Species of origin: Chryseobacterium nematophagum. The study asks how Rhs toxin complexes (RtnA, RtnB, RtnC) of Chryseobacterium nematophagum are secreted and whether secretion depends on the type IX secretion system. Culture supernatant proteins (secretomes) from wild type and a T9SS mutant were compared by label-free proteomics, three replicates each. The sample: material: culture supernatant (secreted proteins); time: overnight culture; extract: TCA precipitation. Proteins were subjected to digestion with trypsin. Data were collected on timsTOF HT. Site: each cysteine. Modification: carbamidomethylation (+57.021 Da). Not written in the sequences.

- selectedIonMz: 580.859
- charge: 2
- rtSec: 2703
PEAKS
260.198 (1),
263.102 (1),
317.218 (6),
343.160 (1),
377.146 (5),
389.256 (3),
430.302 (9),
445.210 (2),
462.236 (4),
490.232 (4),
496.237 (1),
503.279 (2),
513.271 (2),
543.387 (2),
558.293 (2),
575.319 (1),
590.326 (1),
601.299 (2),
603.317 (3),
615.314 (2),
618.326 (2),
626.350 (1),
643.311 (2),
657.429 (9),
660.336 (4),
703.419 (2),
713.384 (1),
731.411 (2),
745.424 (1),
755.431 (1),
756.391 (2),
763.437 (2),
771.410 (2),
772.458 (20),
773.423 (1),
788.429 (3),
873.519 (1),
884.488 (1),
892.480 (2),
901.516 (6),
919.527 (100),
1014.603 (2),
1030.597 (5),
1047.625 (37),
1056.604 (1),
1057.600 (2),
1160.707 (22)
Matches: {"LKFDNILGLK": "99%"}
Modified residues: none
Chemical formula: C55H93N13O14
Theoretical neutral mass: 1159.6965 Da
Matched intensity: 85%
Backbone bonds with an ion: 9 of 9
Protein: starch synthase (D1631_15570, A0A3M7LAJ4)
Protein's organism: Chryseobacterium nematophagum
Precursor neutral mass: 1159.703 Da
Labelled peaks: [(260.198, "y2 +LK"), (317.218, "y3 +G"), (430.302, "y4 +L"), (543.387, "y5 +I"), (657.429, "y6 +N"), (772.458, "y7 +D"), (919.527, "y8 +F"), (1047.625, "y9 +K"), (389.256, "b3 +LKF"), (618.326, "b5 +DN"), (731.411, "b6 +I"), (901.516, "b8 +LG"), (1014.603, "b9 +L"), (755.431, "y7-NH3"), (1030.597, "y9-NH3"), (601.299, "b5-NH3"), (884.488, "b8-NH3"), (703.419, "a6"), (873.519, "a8"), (1160.707, "prec"), (263.102, "FD internal"), (343.160, "DNI internal"), (377.146, "FDN internal"), (490.232, "FDNI internal")]